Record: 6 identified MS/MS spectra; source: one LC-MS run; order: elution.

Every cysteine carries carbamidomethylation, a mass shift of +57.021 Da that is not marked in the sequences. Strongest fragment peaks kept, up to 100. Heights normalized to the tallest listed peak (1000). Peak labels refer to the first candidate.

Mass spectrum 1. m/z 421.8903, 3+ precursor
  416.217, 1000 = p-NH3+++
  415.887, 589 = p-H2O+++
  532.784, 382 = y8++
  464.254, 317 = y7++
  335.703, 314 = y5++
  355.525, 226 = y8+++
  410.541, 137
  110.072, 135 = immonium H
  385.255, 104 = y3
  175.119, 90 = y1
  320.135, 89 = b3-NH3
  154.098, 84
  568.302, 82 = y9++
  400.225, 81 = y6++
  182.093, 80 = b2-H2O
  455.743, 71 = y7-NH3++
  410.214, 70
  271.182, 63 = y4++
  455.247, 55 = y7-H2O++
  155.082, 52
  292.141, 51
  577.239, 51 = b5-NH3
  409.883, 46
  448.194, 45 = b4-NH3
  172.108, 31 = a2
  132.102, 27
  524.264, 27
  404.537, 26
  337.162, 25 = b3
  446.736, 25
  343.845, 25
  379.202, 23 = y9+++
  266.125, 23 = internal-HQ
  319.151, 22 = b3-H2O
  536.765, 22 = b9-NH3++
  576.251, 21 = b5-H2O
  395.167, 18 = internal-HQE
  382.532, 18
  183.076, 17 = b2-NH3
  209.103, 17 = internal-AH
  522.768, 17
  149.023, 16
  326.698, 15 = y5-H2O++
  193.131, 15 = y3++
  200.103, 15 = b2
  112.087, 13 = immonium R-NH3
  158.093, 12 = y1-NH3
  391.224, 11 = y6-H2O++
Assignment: QAHQEERPIR
Reliability: high
Not ruled out: nothing close
Measured neutral mass: 1262.649 Da

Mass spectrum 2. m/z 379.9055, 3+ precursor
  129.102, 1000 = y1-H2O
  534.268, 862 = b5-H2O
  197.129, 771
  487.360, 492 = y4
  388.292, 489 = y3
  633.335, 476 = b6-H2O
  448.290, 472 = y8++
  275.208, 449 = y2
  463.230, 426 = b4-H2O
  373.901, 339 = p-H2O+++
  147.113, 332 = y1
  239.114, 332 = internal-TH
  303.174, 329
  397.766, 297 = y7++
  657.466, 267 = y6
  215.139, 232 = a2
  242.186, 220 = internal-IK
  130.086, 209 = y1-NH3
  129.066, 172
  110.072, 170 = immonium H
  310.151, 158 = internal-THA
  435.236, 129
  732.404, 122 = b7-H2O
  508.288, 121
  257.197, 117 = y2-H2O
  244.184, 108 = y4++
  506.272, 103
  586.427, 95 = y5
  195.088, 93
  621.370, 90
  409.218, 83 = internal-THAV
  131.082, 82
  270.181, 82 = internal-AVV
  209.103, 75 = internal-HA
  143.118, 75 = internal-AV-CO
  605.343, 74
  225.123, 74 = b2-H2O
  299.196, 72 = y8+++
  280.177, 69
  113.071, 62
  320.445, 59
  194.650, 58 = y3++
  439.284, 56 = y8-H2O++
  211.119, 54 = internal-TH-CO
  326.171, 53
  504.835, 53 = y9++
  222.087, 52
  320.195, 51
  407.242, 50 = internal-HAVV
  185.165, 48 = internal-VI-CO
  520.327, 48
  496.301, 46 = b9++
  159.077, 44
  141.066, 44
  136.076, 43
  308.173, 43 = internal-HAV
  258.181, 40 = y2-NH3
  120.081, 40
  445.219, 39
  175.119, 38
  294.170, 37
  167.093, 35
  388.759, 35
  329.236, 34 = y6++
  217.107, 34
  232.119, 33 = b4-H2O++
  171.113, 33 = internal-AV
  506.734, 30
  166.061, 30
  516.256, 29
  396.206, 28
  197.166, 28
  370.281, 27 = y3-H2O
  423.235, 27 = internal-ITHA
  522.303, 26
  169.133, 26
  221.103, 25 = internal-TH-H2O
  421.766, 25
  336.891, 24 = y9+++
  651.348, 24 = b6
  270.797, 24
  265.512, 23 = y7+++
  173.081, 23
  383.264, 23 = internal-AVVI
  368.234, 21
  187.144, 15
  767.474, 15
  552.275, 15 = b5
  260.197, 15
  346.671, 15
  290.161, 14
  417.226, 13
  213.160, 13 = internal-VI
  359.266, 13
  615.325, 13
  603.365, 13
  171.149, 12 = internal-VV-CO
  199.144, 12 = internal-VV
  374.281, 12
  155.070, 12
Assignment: EITHAVVIKK
Reliability: high
Not ruled out: nothing close
Measured neutral mass: 1136.695 Da

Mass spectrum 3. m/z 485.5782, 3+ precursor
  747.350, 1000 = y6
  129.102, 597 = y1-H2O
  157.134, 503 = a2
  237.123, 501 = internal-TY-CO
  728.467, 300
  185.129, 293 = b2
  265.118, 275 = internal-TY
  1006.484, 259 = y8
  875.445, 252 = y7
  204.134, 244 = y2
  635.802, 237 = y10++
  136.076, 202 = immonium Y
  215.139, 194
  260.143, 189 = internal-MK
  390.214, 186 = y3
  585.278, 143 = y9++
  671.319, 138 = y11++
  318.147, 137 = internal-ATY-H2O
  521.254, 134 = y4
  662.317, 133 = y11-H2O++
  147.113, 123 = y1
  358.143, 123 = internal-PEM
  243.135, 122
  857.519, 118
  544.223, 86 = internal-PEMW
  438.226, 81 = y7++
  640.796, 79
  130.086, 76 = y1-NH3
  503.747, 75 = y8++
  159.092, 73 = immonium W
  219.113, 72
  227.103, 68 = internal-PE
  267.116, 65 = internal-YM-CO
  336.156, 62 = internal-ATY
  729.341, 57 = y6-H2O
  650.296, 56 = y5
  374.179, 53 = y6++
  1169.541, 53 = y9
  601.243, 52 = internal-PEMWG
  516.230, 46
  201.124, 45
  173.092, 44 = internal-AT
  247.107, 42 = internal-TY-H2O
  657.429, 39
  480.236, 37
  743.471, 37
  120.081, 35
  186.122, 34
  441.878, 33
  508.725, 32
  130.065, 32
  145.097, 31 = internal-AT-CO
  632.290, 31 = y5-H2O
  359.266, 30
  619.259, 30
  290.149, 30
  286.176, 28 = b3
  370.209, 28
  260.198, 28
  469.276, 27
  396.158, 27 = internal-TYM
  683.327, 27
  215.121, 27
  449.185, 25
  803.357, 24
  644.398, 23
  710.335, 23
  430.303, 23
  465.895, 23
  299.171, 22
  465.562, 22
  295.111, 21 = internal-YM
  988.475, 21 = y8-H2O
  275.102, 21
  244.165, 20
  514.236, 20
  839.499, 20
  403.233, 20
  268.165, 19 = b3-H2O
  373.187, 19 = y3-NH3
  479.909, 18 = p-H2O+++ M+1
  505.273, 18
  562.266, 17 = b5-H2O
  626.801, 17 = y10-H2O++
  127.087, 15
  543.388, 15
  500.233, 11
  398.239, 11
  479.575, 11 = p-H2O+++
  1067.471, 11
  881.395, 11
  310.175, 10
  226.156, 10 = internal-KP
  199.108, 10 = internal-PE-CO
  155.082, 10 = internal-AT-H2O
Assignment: LATYMKPEMWGK
Reliability: high
Not ruled out: nothing close
Measured neutral mass: 1453.713 Da
Likely interfering peptide: LEANLAVLK (2+, m/z 485.80): b2 243.135, y2 260.198, y3 359.266, y4 430.303, y5 543.388, y6 657.429, y7 728.467

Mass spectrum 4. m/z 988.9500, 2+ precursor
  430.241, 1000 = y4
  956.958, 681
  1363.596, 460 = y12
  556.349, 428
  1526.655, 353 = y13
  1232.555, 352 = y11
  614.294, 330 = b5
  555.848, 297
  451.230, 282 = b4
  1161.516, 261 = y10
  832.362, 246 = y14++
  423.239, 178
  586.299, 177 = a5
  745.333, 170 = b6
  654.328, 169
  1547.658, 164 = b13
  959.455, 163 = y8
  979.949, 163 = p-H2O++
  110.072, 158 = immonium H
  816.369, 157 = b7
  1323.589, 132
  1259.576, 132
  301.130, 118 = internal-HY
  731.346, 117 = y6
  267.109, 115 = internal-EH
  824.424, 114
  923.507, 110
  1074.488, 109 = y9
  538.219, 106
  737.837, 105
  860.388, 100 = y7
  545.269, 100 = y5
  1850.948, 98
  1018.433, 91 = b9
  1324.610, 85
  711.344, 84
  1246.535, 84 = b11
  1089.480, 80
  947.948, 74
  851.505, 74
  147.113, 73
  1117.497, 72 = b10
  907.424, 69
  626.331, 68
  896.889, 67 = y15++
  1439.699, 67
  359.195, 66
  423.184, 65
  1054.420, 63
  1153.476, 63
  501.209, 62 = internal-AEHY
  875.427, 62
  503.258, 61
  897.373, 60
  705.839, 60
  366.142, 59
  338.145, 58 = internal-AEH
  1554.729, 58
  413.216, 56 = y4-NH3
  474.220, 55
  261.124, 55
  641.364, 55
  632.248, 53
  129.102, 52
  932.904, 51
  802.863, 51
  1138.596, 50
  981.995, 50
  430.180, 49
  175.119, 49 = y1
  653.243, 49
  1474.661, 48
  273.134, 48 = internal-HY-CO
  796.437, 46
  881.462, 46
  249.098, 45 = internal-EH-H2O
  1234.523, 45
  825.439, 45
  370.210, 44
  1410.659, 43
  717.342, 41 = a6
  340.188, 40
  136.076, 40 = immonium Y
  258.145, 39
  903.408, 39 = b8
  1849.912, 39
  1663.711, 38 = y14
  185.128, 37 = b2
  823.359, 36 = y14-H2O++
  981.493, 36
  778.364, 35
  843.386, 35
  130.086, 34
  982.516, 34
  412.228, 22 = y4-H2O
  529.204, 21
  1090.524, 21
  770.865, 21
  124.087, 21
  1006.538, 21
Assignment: IAEHYMASDVEWDPTGR
Reliability: high
Not ruled out: nothing close
Measured neutral mass: 1975.885 Da

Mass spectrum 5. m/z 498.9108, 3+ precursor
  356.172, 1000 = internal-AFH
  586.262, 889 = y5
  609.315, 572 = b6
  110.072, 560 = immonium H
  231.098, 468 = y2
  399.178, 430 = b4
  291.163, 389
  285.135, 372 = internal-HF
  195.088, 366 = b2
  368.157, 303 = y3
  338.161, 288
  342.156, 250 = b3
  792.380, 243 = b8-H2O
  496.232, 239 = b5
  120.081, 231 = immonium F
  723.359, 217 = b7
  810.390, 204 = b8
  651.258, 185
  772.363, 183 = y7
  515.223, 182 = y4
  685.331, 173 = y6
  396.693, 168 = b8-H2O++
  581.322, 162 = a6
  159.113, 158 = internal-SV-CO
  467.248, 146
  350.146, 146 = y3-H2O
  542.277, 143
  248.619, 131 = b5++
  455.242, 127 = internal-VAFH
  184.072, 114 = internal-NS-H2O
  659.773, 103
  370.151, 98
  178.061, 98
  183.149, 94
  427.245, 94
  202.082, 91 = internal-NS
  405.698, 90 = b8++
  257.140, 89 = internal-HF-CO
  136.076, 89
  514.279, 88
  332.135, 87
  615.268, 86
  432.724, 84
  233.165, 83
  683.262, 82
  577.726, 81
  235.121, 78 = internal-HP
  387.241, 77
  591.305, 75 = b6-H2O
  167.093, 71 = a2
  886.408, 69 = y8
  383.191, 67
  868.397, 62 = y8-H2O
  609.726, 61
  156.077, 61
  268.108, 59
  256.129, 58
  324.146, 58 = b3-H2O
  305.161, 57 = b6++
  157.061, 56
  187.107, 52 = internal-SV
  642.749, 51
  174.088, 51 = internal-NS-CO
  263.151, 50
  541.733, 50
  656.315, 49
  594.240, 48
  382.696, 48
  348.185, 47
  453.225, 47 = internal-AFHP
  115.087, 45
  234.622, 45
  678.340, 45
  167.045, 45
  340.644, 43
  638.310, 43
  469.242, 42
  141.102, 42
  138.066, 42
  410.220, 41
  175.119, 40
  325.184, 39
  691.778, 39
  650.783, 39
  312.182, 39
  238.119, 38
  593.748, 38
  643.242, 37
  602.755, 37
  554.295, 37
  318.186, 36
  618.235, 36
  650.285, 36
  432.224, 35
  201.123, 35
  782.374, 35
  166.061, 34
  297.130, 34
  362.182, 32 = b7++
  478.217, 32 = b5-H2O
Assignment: GHFGPINSVAFHPD
Reliability: high
Not ruled out: nothing close
Measured neutral mass: 1493.711 Da

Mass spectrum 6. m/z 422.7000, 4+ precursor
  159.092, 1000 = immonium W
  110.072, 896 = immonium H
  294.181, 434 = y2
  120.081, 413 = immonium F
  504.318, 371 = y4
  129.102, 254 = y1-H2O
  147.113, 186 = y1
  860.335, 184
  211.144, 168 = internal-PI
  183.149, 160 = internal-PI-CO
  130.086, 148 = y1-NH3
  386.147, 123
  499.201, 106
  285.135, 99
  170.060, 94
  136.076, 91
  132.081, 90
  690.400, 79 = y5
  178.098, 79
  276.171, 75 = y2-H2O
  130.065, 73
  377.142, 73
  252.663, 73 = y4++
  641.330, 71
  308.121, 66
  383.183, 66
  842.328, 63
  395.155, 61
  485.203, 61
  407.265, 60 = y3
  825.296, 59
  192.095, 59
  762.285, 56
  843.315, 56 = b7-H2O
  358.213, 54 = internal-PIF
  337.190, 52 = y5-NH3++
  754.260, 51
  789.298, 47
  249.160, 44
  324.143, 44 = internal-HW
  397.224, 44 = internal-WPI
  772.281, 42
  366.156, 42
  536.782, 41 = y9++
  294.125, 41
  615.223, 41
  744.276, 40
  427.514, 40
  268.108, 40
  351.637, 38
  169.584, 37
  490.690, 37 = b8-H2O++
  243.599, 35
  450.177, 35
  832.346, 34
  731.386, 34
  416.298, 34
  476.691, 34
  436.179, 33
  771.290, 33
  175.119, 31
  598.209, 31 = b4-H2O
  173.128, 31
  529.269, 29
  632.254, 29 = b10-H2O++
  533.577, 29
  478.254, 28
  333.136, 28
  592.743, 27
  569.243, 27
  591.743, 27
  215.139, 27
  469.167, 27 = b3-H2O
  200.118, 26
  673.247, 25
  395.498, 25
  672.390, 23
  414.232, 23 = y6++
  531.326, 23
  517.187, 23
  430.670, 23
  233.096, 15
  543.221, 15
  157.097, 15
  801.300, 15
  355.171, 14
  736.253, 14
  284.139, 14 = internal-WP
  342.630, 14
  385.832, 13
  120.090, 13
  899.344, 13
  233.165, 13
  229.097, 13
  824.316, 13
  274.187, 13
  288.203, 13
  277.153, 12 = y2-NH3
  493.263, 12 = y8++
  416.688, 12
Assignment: (ac)-FHCESSAHWPIFK
Reliability: high
Not ruled out: nothing close
Measured neutral mass: 1686.771 Da

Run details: Origin (species): Homo sapiens. Fragmentation was carried out by HCD.